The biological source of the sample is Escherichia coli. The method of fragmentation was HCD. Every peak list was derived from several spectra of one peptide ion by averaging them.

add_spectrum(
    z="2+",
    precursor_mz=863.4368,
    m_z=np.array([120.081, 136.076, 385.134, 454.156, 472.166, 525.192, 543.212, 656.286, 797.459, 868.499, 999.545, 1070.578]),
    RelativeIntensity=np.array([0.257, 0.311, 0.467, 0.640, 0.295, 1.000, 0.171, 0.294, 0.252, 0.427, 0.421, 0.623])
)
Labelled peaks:
797.46: y7
868.50: y8 +A
999.55: y9 +M
1070.58: y10 +A
385.13: b4
472.17: b5 +S
656.29: b7 +AL
454.16: b5-H2O
525.19: b6-H2O
Leading candidate: Q[Gln->pyro-Glu]GTDSALAMAMGHVILK (prob. 90%)
Explained intensity: 86%; Bonds covered: 6 of 16; Taxon: Escherichia coli; Order taken from the database: Q1-D4, A6-L7, M11-K17